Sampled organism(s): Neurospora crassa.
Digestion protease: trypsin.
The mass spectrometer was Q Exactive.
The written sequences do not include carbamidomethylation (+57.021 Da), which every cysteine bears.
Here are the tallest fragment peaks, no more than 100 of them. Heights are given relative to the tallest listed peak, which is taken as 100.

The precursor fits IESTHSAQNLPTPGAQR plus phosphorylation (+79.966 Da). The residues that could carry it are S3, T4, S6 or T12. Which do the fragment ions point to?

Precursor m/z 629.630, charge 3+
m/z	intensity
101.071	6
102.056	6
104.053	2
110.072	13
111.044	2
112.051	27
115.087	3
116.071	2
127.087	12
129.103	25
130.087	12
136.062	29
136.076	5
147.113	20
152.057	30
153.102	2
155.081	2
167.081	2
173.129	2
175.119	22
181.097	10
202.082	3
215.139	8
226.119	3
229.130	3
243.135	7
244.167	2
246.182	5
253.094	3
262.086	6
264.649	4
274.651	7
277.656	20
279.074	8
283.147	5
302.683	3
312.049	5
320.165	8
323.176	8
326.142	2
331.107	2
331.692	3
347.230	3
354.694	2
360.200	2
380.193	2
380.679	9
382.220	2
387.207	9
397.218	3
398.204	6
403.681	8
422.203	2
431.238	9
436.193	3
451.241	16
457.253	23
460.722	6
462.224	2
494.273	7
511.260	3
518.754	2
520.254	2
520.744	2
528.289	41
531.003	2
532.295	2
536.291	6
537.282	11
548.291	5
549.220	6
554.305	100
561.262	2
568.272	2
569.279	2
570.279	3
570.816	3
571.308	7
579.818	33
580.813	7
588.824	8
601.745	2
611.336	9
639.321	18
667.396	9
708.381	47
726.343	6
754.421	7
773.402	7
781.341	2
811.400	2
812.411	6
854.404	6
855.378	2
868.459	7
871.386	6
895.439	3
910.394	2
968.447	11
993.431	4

Modification at T12 explains y7 2+ at 403.681, b8 at 854.404 and b9 at 968.447; modification at S6 does not. The assignment to T12 agrees with y7 2+ at 403.681, b8 at 854.404 and b9 at 968.447, while the assignment to T4 does not. With the modification on T12 there is a fit to y7 2+ at 403.681, b8 at 854.404 and b9 at 968.447; with it on S3 there is not. The modification sits at T12, so the peptide is IESTHSAQNLPT(ph)PGAQR.

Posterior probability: 0.99
Ions assigned: y1 = 175.119 | y4 = 431.238 | y5 = 528.289 | y5 2+ = 264.649 | y7 2+ = 403.681 | b2 = 243.135 | b5 = 568.272 | b7 = 726.343 | b8 = 854.404 | b9 = 968.447 | y5-NH3 = 511.260 | y7-H3PO4 = 708.381 | y7-H3PO4 2+ = 354.694 | a2 = 215.139 | PGA internal = 226.119 | immonium Q = 101.071 | immonium E = 102.056 | immonium H = 110.072